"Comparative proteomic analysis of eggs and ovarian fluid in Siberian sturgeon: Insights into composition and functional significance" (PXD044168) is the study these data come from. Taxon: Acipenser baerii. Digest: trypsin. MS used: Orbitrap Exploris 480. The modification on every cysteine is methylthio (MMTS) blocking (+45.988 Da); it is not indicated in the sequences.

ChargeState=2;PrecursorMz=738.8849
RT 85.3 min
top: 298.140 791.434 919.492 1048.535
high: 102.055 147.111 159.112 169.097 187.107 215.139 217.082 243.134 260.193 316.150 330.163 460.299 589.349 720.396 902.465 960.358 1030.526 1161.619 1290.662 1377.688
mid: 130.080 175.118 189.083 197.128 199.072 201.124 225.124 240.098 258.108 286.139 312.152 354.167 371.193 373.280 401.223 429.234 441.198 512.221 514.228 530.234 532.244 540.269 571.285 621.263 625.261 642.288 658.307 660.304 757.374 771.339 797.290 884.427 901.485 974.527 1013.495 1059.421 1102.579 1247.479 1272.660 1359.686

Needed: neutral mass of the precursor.
Multiplying (m/z − 1.00728) by 2 gives a neutral mass of 1475.755 Da.

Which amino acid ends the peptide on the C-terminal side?
Lysine, written K.

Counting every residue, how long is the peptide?
Peptide length = 13 residues.

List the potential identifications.
VSELEQAMESLIK
Certainty: 99%

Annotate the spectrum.
102.055 -> immonium E, 147.111 -> y1, 159.112 -> a2, 169.097 -> b2-18, 187.107 -> b2, 199.072 -> int. SE-18, 201.124 -> int. SL, 215.139 -> int. EL-28, 217.082 -> int. SE, 225.124 -> int. EL-18, 240.098 -> int. EQ-18, 243.134 -> int. EL, 258.108 -> int. EQ, 298.140 -> b3-18, 316.150 -> b3, 371.193 -> int. LEQ, 373.280 -> y3, 429.234 -> b4, 540.269 -> b5-18, 720.396 -> y6, 757.374 -> b7, 791.434 -> y7, 901.485 -> y8-18, 902.465 -> y8-17, 919.492 -> y8, 1030.526 -> y9-18, 1048.535 -> y9, 1161.619 -> y10, 1272.660 -> y11-18, 1290.662 -> y11, 1359.686 -> y12-18, 1377.688 -> y12
Likely co-fragmented peptide: DIGMVYTEQCDR, 2+, precursor 738.30. Ions: 175.118 -> y1, 286.139 -> b3, 797.290 -> y6, 960.358 -> y7, 1059.421 -> y8, 1247.479 -> y10